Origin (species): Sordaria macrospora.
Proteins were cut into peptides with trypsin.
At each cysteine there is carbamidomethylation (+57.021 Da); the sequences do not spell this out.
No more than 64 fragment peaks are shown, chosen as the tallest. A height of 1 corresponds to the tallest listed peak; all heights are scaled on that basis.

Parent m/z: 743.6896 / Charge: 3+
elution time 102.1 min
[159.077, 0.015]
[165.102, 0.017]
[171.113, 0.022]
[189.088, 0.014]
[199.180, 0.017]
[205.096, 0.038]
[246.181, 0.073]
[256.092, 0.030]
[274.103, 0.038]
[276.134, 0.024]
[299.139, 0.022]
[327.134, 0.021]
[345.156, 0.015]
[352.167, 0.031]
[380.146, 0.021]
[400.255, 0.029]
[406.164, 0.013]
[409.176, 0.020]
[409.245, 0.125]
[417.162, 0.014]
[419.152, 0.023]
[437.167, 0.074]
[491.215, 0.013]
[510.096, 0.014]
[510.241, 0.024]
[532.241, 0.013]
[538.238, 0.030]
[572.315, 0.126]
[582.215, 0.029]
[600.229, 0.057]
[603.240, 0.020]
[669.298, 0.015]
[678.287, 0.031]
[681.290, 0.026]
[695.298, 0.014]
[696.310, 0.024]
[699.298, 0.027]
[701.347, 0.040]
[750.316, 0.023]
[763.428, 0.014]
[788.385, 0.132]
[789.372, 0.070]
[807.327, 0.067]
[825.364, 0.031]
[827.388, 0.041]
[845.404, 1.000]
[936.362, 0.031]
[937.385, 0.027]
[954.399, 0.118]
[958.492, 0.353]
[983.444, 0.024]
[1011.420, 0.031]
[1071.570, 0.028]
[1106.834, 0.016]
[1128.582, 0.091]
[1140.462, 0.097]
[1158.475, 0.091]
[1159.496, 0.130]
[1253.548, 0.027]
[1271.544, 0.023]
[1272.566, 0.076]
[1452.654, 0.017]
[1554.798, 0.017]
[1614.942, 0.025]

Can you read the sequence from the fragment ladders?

The precursor ion at m/z 743.6896 carries charge 3+, so its neutral mass is 2228.047 Da.

We read the y series from the C-terminus, starting from water plus a proton (19.018):
y2 246.181: +227.163 = a gap (could be K + V, in either order)
y3 409.245: +163.064 = Y
y4 572.315: +163.070 = Y
y5 701.347: +129.032 = E
y6 788.385: +87.038 = S
y7 845.404: +57.019 = G
y8 958.492: +113.088 = L/I
y9 1071.570: +113.078 = L/I
y10 1128.582: +57.012 = G
Beyond the last y ion, up to the whole peptide (MH+): 1100.47 = a gap, left open

Take a proton (1.007) as the start and read the b series from the N-terminus:
b2 205.096: +204.089 = a gap (could be F + G, in either order)
b3 352.167: +147.071 = F
b4 538.238: +186.071 = W
b6 696.310: +158.072 = a gap (could be A + S, or G + T, in either order)
b7 825.364: +129.054 = E
b8 954.399: +129.035 = E
b10 1158.475: +204.076 = a gap (could be F + G, or G + M(+15.99), in either order)

Between the cleavages of b 954.399 and y 1128.582, by the precursor mass: 147.08 = F

What the steps support is <204.089>FW<158.072>EEFGLLGSEYY<227.163>; they leave the rest open. Leu and Ile weigh the same, so both are written L.

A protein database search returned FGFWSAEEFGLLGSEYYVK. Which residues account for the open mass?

The gap of 204.089 is FG, calculated 204.090.
The gap of 158.072 is SA, calculated 158.069.
The gap of 227.163 is VK, calculated 227.163.
The whole peptide comes to 2228.047 Da, against 2228.047 measured.

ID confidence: 0.99
Peak identities: 159.08 is int SA, 171.11 is int GL, 205.10 is b(2), 246.18 is y(2), 256.09 is int GSE-H2O, 274.10 is int GSE, 299.14 is int YY-CO, 327.13 is int YY, 345.16 is int WSA, 352.17 is b(3), 380.15 is int SEY, 406.16 is int EEF, 409.25 is y(3), 417.16 is int SAEE, 437.17 is int GSEY, 538.24 is b(4), 572.32 is y(4), 696.31 is b(6), 701.35 is y(5), 788.39 is y(6), 825.36 is b(7), 827.39 is y(7)-H2O, 845.40 is y(7), 954.40 is b(8), 958.49 is y(8), 1071.57 is y(9), 1128.58 is y(10), 1140.46 is b(10)-H2O, 1158.48 is b(10), 1253.55 is b(11)-H2O